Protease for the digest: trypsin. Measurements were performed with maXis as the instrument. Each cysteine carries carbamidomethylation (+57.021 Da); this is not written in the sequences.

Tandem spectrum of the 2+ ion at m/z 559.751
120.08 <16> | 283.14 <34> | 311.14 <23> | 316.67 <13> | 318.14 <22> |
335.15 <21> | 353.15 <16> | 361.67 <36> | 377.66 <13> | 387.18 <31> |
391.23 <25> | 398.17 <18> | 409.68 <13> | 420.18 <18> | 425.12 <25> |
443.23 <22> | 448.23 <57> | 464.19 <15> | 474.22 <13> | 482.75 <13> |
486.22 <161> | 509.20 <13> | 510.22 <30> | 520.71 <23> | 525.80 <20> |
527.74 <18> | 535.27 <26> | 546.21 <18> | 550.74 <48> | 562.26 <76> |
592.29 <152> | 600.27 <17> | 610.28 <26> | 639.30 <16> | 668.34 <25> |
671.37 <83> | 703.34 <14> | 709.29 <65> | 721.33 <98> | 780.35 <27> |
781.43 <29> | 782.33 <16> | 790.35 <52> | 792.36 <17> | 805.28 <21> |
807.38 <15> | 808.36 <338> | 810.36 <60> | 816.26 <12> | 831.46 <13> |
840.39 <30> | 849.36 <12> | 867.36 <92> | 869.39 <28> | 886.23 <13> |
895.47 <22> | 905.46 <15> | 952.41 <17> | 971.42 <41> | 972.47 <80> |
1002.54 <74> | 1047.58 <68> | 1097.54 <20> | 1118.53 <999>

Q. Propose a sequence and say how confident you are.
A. FYSEKECR (0.99)

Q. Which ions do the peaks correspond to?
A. {"y2": 335.15, "y3": 464.19, "y4": 592.29, "y5": 721.33, "y6": 808.36, "y7": 971.42, "y7^2": 486.22, "b2": 311.14, "b3": 398.17, "y6-18": 790.35, "b4-18": 509.20, "a2": 283.14, "precursor-18^2": 550.74, "SEKE internal": 474.22}

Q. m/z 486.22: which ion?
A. The peak at m/z 486.22 is the ion y7^2, which here means the last 7 residues (YSEKECR), charge 2+.

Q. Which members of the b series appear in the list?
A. b2 and b3.

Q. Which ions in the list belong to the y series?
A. y2, y3, y4, y5, y6 and y7.

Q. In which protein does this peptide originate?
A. Protein AMBP (AMBP, P02760), residues 327 to 334.